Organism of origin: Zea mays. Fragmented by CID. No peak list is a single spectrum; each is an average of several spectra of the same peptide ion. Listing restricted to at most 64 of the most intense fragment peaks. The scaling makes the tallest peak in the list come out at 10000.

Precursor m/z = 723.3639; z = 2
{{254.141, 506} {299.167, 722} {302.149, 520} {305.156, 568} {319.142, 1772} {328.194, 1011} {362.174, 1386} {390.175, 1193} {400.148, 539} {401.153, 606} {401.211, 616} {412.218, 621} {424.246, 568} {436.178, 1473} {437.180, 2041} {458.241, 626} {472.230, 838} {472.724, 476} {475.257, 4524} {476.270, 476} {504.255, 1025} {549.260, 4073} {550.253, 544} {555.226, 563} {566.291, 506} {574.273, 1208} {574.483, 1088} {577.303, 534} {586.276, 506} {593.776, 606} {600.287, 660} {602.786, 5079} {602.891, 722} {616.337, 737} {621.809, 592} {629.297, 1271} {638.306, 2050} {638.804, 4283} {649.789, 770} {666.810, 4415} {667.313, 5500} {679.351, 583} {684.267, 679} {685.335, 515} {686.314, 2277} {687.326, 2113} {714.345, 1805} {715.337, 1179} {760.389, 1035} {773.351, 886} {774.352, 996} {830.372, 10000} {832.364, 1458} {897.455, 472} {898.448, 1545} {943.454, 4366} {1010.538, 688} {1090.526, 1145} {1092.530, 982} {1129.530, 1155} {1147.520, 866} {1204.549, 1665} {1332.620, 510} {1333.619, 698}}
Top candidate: IGAGGFIGSHLC[Carbamidomethyl]EK
Match confidence: 0.99
Elemental formula: C63H100N18O19S
Theoretical neutral mass: 1444.7133 Da
Explained intensity: 59%
Fragment matches: [(830.37, "y7"), (667.31, "y13^2+ 13C"), (602.79, "y11^2+"), (666.81, "y13^2+"), (943.45, "y8"), (549.26, "y4"), (686.31, "y5"), (638.31, "y12^2+"), (714.35, "precursor-18^2+"), (1204.55, "y11"), (436.18, "y3"), (629.30, "y12-18^2+"), (574.27, "y10^2+"), (1129.53, "y10-18"), (1090.53, "y9"), (760.39, "b9"), (773.35, "y6"), (1147.52, "y10"), (472.23, "y8^2+"), (616.34, "b7"), (299.17, "b4"), (1333.62, "y13 13C"), (1010.54, "b11"), (593.78, "y11-18^2+"), (1332.62, "y13"), (472.72, "y8^2+ 13C"), (897.46, "b10")]